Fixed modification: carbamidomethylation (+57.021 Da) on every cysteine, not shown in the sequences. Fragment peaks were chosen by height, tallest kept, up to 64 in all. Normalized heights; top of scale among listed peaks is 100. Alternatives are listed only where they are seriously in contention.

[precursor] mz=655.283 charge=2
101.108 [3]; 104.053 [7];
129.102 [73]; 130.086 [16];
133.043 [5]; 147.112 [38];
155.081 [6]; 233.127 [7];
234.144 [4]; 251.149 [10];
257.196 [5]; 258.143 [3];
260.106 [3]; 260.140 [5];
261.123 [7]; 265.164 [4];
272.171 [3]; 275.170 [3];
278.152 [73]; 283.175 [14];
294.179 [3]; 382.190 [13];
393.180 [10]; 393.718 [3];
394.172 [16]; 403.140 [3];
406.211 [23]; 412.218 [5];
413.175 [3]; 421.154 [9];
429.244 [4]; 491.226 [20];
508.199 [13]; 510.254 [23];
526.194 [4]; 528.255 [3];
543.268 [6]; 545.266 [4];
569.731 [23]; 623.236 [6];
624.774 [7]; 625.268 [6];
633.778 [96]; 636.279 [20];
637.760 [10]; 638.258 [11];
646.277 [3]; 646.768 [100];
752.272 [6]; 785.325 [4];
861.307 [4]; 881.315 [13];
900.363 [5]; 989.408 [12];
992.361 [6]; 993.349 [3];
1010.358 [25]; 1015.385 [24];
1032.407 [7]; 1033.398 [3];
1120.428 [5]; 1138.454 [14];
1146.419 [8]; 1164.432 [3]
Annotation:
  147.112 y1 +K
  278.152 y2 +M
  393.180 y3 +D
  623.236 y5 +DD
  752.272 y6 +E
  881.315 y7 +E
  1010.358 y8 +E
  1138.454 y9 +K
  569.731 y9++
  429.244 b3 +[Carbamyl]-KKE
  1032.407 b8
  129.102 y1-H2O
  130.086 y1-NH3
  260.140 y2-H2O
  261.123 y2-NH3
  283.175 b2-NH3
  412.218 b3-NH3
  785.325 b6-NH3
  900.363 b7-NH3
  1015.385 b8-NH3
  1146.419 b9-NH3
  646.277 precursor-H2O++
  646.768 precursor-NH3++
  258.143 internal-KE
  101.108 imm. K
  104.053 imm. M
Proposed peptides: {"[Carbamyl]-KKEEEDDDMK": "99%"}
Modifications: carbamylation on the N-terminus
Matched intensity: 56%
Backbone bonds with an ion: 8 of 9
Source protein: Charged multivesicular body protein 4b (CHMP4B, Q9H444)
Residues whose order the peaks leave open: none

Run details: Organism of origin: Homo sapiens. Recorded for this sample: material: primary fallopian tube epithelial cells. Protease for the digest: trypsin. Fragmentation technique: HCD.